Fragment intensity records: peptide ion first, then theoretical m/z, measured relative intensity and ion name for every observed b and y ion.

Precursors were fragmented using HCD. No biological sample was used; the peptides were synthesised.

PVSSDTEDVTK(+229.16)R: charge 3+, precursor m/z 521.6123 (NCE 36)
> (175.12 m/z, 7.00) (y1)
> (197.13 m/z, 10.00) (b2)
> (284.16 m/z, 2.00) (b3)
> (317.22 m/z, 1.00) (y3++)
> (366.75 m/z, 18.01) (y4++)
> (424.26 m/z, 6.00) (y5++)
> (488.78 m/z, 1.00) (y6++)
> (539.31 m/z, 21.00) (y7++)
> (596.82 m/z, 5.00) (y8++)
> (633.42 m/z, 1.00) (y3)
> (640.34 m/z, 13.00) (y9++)
> (683.85 m/z, 100.00) (y10++)
> (733.39 m/z, 36.01) (y11++)
> (847.52 m/z, 1.00) (y5)

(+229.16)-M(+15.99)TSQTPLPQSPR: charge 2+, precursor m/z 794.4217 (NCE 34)
> (272.17 m/z, 66.65) (y2)
> (359.20 m/z, 33.33) (y3)
> (377.21 m/z, 66.65) (b1)
> (584.32 m/z, 100.00) (y5)
> (1110.59 m/z, 66.65) (y10)

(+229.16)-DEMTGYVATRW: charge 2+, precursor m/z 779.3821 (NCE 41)
> (205.10 m/z, 6.00) (y1)
> (345.20 m/z, 41.99) (b1)
> (361.20 m/z, 7.00) (y2)
> (462.25 m/z, 4.00) (y3)
> (474.24 m/z, 48.00) (b2)
> (533.28 m/z, 5.00) (y4)
> (605.28 m/z, 29.00) (b3)
> (632.35 m/z, 4.00) (y5)
> (677.34 m/z, 3.00) (b10++)
> (706.33 m/z, 22.00) (b4)
> (763.35 m/z, 100.00) (b5)
> (852.44 m/z, 8.00) (y7)
> (926.41 m/z, 66.99) (b6)
> (953.48 m/z, 8.00) (y8)
> (1025.48 m/z, 13.00) (b7)
> (1084.52 m/z, 7.00) (y9)
> (1096.52 m/z, 6.00) (b8)
> (1197.57 m/z, 8.00) (b9)
> (1213.57 m/z, 24.00) (y10)